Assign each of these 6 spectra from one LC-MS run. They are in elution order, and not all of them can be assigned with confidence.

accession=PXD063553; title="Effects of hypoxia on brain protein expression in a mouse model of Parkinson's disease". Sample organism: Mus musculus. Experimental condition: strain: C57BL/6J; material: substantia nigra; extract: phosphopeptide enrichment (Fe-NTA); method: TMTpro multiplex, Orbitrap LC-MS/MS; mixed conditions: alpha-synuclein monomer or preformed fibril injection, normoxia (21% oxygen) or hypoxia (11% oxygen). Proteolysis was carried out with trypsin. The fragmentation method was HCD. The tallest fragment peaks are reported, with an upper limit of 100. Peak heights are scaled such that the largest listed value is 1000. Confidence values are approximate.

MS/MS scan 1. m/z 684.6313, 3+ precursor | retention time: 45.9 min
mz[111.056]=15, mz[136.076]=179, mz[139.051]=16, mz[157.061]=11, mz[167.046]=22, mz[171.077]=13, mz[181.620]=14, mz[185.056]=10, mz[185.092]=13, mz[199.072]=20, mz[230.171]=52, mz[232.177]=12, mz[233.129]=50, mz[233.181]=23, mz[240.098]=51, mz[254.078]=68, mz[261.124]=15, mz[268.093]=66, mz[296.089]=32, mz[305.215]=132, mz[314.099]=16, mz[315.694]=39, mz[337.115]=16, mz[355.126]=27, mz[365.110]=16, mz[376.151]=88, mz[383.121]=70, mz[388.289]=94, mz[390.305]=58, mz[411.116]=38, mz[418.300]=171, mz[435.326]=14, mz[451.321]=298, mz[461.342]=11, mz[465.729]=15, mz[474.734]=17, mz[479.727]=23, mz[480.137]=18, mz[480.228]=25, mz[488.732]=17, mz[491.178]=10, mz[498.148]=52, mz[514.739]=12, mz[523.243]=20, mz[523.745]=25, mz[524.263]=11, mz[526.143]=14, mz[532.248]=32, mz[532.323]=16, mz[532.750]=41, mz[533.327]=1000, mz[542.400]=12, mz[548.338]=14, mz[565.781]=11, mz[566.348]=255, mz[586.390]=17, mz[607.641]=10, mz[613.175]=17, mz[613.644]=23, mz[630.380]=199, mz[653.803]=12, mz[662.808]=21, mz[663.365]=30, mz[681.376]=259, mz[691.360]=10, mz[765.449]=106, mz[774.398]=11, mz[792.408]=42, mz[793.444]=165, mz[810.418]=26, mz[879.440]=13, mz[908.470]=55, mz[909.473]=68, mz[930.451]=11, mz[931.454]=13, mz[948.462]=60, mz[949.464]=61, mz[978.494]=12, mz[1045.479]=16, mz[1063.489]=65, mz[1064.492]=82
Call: [+304.2071]-LDPYDS[+79.9663]S[+79.9663]EDDK[+304.2071] [0.99]
Matched intensity: 66%
Peak assignments: 136.08 = imm Y; 233.13 = PY-28 internal; 261.12 = PY internal; 305.22 = tag ion; 376.15 = DPY internal; 390.31 = a1; 418.30 = b1; 451.32 = y1; 491.18 = DPYD internal; 533.33 = b2; 548.34 = y2-18; 566.35 = y2; 630.38 = b3; 663.37 = y3-18; 681.38 = y3; 765.45 = a4; 792.41 = y4-18; 793.44 = b4; 810.42 = y4; 879.44 = y5-98; 908.47 = b5

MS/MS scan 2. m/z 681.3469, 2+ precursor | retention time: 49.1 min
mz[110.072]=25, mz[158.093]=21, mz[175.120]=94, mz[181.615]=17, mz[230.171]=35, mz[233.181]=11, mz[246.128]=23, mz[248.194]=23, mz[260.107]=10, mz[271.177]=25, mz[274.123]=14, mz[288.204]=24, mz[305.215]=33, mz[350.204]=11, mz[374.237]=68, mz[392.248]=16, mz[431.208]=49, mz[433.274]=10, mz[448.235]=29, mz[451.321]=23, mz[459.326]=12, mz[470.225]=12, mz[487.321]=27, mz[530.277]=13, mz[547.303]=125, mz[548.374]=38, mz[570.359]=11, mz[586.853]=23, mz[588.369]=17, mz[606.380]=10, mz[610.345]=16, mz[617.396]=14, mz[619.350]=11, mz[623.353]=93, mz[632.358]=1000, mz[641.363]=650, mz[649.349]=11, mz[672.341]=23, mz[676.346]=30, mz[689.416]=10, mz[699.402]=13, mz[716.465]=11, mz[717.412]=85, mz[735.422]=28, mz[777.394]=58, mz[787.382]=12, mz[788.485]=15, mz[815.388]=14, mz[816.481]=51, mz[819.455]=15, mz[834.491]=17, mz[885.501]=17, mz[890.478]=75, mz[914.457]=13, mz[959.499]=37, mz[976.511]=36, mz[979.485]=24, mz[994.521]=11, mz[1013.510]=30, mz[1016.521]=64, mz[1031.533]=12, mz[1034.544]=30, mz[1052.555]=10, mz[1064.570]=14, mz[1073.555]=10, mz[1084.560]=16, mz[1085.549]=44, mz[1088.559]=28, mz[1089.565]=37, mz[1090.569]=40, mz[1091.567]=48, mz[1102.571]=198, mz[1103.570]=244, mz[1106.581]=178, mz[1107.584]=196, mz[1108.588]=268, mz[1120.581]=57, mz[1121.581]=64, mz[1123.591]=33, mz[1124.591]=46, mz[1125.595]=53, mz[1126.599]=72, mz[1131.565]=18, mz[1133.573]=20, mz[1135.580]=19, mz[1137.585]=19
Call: [+304.2071]-S[+79.9663]LTEVC[+57.0215]LR [0.99]
Matched intensity: 36%
Peak assignments: 158.09 = y1-17; 175.12 = y1; 271.18 = y2-17; 288.20 = y2; 305.22 = tag ion; 431.21 = y3-17; 448.24 = y3; 487.32 = b2-98; 530.28 = y4-17; 547.30 = y4; 588.37 = b3-98; 632.36 = prec-98^2+; 672.34 = prec-18^2+; 676.35 = y5; 717.41 = b4-98; 777.39 = y6; 815.39 = b4; 816.48 = b5-98; 890.48 = y7; 914.46 = b5; 976.51 = b6-98

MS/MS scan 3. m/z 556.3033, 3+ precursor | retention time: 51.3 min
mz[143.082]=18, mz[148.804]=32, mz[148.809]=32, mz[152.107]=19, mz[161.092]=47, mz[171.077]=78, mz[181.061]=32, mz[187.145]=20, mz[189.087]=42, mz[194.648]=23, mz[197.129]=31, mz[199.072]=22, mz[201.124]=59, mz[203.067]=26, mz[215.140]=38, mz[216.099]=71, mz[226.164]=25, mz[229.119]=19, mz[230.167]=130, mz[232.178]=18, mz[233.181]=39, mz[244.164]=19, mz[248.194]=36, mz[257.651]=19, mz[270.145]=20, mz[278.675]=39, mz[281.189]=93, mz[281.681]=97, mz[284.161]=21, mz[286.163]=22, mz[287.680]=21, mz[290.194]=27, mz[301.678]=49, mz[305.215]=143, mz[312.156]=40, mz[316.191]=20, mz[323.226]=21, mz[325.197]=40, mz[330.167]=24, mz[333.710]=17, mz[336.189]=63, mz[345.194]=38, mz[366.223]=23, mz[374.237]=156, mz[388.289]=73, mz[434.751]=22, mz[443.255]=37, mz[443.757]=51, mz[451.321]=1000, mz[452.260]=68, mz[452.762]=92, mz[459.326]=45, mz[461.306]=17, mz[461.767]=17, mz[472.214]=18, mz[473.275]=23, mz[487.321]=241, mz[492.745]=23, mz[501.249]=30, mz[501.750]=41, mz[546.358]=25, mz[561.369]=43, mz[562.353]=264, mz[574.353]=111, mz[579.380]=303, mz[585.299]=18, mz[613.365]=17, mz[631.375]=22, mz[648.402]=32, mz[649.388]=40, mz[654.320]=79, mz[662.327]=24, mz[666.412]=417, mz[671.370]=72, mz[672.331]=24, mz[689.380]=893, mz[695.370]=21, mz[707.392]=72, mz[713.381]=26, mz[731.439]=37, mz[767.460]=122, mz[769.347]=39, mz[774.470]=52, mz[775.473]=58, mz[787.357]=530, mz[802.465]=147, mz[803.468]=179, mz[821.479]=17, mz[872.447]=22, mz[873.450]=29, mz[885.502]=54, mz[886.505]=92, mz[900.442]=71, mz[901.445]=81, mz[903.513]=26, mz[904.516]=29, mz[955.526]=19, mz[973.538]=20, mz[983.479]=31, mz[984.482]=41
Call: [+304.2071]-S[+79.9663]LSDLTSQK[+304.2071] [0.99]
Matched intensity: 69%
Peak assignments: 161.09 = TS-28 internal; 171.08 = TS-18 internal; 187.15 = LT-28 internal; 189.09 = TS internal; 197.13 = LT-18 internal; 201.12 = LS internal; 203.07 = SD internal; 215.14 = LT internal; 216.10 = SQ internal; 226.16 = y1^2+; 229.12 = DL internal; 281.68 = y2-17^2+; 290.19 = y2^2+; 305.22 = tag ion; 312.16 = DLT-18 internal; 325.20 = y3-17^2+; 330.17 = DLT internal; 333.71 = y3^2+; 451.32 = y1; 472.21 = b1; 487.32 = b2-98; 561.37 = y2-18; 562.35 = y2-17; 574.35 = b3-98; 579.38 = y2; 585.30 = b2; 648.40 = y3-18; 649.39 = y3-17; 654.32 = b3-18; 666.41 = y3; 672.33 = b3; 689.38 = b4-98; 767.46 = y4; 769.35 = b4-18; 787.36 = b4; 802.47 = b5-98; 872.45 = a5; 900.44 = b5; 901.45 = b5 13C; 903.51 = b6-98; 904.52 = b6-98 13C; 983.48 = b6-18

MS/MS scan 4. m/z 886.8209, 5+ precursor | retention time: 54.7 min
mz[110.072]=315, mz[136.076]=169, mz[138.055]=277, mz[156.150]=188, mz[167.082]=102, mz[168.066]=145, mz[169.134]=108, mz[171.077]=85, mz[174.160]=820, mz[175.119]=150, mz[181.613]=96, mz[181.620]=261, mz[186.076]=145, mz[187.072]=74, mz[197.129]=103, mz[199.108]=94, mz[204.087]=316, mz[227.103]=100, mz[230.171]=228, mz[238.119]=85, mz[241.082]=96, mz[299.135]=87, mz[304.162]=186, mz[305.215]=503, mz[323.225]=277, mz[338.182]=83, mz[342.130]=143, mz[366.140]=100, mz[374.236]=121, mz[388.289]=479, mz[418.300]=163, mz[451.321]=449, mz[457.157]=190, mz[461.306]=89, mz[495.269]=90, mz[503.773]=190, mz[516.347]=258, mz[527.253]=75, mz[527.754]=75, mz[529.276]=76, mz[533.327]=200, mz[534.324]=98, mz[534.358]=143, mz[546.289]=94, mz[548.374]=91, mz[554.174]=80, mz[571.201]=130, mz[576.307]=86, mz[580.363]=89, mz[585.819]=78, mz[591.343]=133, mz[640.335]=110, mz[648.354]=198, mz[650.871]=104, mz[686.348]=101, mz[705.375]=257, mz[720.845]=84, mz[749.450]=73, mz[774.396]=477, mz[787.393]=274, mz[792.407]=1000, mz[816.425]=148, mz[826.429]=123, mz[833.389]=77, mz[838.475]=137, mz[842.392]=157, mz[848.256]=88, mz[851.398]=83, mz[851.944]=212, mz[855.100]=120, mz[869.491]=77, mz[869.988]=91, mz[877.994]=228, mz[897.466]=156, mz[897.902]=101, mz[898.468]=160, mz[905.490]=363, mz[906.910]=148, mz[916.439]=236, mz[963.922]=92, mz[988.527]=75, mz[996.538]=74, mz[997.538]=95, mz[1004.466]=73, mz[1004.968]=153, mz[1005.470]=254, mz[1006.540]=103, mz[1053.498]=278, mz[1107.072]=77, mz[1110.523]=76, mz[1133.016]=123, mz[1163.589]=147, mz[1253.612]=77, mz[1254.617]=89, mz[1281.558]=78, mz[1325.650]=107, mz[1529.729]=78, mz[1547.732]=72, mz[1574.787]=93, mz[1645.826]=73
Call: [+304.2071]-IDDGSLTSQTK[+304.2071]PEDDNPVENEDASIHETAS[+79.9663]LEER [0.90]; or [+304.2071]-IDDGSLTSQTK[+304.2071]PEDDNPVENEDASIHET[+79.9663]ASLEER [0.05]
Matched intensity: 40%
Peak assignments (best match): 110.07 = imm H; 175.12 = y1; 304.16 = y2; 305.22 = tag ion; 338.18 = SIH internal; 342.13 = PED internal; 418.30 = b1; 457.16 = PEDD internal; 527.25 = y9-98^2+; 527.75 = y9-98^2+ 13C; 533.33 = b2; 546.29 = y4; 571.20 = PEDDN internal; 648.35 = b3; 686.35 = y6-98; 705.38 = b4; 749.45 = SQTK[+304.2071] internal; 774.40 = b5-18; 787.39 = y7-98; 792.41 = b5; 877.99 = b11^2+; 905.49 = b6; 916.44 = y8-98; 988.53 = b7-18; 1004.47 = y18-98^2+; 1004.97 = y18-98^2+ 13C; 1005.47 = y18-98^2+ 13C2; 1006.54 = b7; 1053.50 = y9-98; 1253.61 = y11-98; 1254.62 = y11-98 13C

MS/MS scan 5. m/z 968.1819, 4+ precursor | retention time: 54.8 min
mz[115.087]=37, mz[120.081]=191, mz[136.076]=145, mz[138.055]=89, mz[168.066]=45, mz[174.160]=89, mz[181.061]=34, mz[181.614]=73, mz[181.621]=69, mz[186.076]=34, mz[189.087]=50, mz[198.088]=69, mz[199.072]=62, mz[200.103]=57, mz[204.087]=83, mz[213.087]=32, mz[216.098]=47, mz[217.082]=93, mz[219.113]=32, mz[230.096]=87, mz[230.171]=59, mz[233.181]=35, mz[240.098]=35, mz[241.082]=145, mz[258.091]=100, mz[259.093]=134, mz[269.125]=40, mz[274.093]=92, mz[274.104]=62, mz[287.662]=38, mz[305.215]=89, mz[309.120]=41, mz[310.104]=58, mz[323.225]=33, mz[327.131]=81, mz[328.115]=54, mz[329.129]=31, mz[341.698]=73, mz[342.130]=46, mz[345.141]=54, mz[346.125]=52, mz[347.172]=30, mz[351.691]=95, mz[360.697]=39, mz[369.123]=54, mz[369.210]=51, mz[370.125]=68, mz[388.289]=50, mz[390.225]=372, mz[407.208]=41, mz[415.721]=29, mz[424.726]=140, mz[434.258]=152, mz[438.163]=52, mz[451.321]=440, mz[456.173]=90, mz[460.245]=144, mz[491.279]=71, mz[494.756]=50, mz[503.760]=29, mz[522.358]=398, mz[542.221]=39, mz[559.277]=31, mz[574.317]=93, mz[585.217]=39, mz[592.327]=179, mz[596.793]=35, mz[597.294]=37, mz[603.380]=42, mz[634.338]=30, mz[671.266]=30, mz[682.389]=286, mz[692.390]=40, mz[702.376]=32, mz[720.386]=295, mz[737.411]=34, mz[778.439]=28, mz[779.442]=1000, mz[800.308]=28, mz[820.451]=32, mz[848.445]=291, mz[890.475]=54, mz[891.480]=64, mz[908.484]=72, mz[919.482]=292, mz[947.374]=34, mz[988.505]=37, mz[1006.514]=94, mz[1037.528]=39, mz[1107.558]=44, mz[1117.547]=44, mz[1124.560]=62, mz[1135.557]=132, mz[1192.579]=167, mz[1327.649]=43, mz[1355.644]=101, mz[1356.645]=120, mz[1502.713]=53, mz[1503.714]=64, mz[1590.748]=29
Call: [+304.2071]-EGTQQASEGYFSQS[+79.9663]QEEEFAQSEEPC[+57.0215]AK[+304.2071] [0.50]; or [+304.2071]-EGTQQASEGYFS[+79.9663]QSQEEEFAQSEEPC[+57.0215]AK[+304.2071] [0.45]
Peak assignments (best match): 120.08 = imm F; 136.08 = imm Y; 189.09 = SE-28 internal; 198.09 = SQ-18 internal; 199.07 = SE-18 internal; 200.10 = QA internal; 216.10 = SQ internal; 217.08 = SE internal; 219.11 = FA internal; 230.10 = PC[+57.0215]-28 internal; 241.08 = EE-18 internal; 258.09 = PC[+57.0215] internal; 259.09 = EE internal; 274.10 = SEG internal; 305.22 = tag ion; 327.13 = QSE-18 internal; 328.12 = SEE-18 internal; 329.13 = PC[+57.0215]A internal; 341.70 = y3^2+; 345.14 = QSE internal; 346.13 = SEE internal; 347.17 = FAQ internal; 390.23 = y4^2+; 434.26 = b1; 451.32 = y1; 491.28 = b2; 522.36 = y2; 574.32 = b3-18; 592.33 = b3; 682.39 = y3; 692.39 = a4; 702.38 = b4-18; 720.39 = b4; 779.44 = y4; 820.45 = a5; 848.45 = b5; 890.48 = y5-18; 908.48 = y5; 919.48 = b6; 988.51 = b7-18; 1006.51 = b7; 1037.53 = y6; 1107.56 = a8; 1117.55 = b8-18; 1124.56 = y7; 1135.56 = b8; 1192.58 = b9; 1327.65 = a10; 1355.64 = b10; 1356.65 = b10 13C; 1502.71 = b11; 1503.71 = b11 13C

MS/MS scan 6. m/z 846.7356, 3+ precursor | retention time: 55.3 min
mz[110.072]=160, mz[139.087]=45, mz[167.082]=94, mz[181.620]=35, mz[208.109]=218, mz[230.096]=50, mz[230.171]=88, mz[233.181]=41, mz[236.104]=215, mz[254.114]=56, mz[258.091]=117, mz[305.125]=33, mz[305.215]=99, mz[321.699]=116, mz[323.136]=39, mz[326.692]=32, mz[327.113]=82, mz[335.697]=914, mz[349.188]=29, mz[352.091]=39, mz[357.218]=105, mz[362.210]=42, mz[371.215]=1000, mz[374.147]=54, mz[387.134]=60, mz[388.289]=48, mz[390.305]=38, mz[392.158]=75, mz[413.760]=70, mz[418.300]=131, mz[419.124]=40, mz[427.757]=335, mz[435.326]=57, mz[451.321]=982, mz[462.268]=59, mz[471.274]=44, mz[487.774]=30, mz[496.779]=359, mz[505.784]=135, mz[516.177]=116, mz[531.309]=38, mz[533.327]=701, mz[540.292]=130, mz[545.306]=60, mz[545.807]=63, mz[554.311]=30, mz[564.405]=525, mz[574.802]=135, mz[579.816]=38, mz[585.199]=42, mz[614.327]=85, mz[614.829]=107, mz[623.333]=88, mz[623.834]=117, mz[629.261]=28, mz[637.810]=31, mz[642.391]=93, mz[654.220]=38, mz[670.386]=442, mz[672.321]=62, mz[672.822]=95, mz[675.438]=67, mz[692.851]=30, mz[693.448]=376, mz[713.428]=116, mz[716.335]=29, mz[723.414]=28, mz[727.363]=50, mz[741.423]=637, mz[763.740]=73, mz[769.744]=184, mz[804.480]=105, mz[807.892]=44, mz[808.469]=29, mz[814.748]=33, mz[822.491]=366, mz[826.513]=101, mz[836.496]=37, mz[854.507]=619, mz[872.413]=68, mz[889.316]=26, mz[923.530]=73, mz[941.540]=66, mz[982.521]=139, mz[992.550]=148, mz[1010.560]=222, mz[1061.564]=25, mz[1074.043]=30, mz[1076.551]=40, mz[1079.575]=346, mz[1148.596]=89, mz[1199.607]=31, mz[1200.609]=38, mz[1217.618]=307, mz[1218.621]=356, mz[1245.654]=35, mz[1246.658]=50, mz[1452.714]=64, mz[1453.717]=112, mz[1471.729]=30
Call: [+304.2071]-LDHALSS[+79.9663]PSS[+79.9663]PC[+57.0215]EEIK[+304.2071] [0.90]; or [+304.2071]-LDHALSS[+79.9663]PS[+79.9663]SPC[+57.0215]EEIK[+304.2071] [0.05]
Matched intensity: 69%
Peak assignments (best match): 110.07 = imm H; 230.10 = PC[+57.0215]-28 internal; 258.09 = PC[+57.0215] internal; 305.22 = tag ion; 326.69 = b3-18^2+; 335.70 = b3^2+; 352.09 = SS[+79.9663]P internal; 362.21 = b4-18^2+; 371.22 = b4^2+; 387.13 = PC[+57.0215]E internal; 390.31 = a1; 418.30 = b1; 419.12 = C[+57.0215]EE internal; 427.76 = b5^2+; 451.32 = y1; 462.27 = b6-18^2+; 471.27 = b6^2+; 505.78 = b7-98^2+; 516.18 = PC[+57.0215]EE internal; 533.33 = b2; 540.29 = y6^2+; 554.31 = b8-98^2+; 564.41 = y2; 574.80 = y7-98^2+; 629.26 = PC[+57.0215]EEI internal; 637.81 = b9-18^2+; 642.39 = a3; 670.39 = b3; 675.44 = y3-18; 693.45 = y3; 713.43 = a4; 723.41 = b4-18; 741.42 = b4; 804.48 = y4-18; 822.49 = y4; 826.51 = a5; 836.50 = b5-18; 854.51 = b5; 923.53 = b6-18; 941.54 = b6; 982.52 = y5; 1010.56 = b7-98; 1061.56 = y6-18; 1079.58 = y6; 1148.60 = y7-98